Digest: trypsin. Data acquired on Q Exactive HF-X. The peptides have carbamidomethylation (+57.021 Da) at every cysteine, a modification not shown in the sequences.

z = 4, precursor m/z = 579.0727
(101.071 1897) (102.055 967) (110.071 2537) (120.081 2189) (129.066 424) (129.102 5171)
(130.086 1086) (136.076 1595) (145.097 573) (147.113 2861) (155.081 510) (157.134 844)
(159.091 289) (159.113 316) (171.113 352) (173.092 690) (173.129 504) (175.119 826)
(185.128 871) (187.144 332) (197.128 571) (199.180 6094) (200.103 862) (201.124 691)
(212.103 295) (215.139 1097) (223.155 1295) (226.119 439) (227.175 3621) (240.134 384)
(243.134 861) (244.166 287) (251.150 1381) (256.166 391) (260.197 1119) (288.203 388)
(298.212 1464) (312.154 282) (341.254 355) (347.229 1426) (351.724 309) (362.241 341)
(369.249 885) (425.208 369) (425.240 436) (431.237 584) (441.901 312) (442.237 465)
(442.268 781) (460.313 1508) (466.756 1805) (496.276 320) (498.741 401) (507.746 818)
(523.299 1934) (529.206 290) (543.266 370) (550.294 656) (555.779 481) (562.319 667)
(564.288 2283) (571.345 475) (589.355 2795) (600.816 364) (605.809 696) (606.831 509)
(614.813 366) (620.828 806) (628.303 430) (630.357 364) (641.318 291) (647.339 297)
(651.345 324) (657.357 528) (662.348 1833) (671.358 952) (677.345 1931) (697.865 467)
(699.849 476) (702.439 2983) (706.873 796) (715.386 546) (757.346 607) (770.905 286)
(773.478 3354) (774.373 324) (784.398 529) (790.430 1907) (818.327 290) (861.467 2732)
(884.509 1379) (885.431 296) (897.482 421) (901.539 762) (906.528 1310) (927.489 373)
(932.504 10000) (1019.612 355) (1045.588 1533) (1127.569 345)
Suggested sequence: KNAQGEEKEILTAQALELSLK (firm, 99%)
Formula: C100H173N27O35 | Error: +1.3 ppm | Intensity explained: 37% | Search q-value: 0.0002 | Precursor neutral mass: 2312.262 Da | Order not fixed by the main ion series: K1-Q4, G5-E6, K8-E9
Fragment ions: imm Q = 101.071, imm E = 102.055, y1-H2O = 129.102, y1-NH3 = 130.086, y1 = 147.113, b2-NH3 = 226.119, y2 = 260.197, y3 = 347.229, y6²⁺ = 351.724, b4 = 442.237, y8-H2O²⁺ = 442.268, y4 = 460.313, b9-H2O²⁺ = 498.741, b9²⁺ = 507.746, b10-NH3²⁺ = 555.779, b10²⁺ = 564.288, y5-H2O = 571.345, y5 = 589.355, b11²⁺ = 620.828, b6 = 628.303, b12-H2O²⁺ = 662.348, b12²⁺ = 671.358, b13-H2O²⁺ = 697.865, y6 = 702.439, b13²⁺ = 706.873, b7 = 757.346, b14²⁺ = 770.905, y7 = 773.478, y8-NH3 = 884.509, y8 = 901.539, b17²⁺ = 927.489, b10 = 1127.569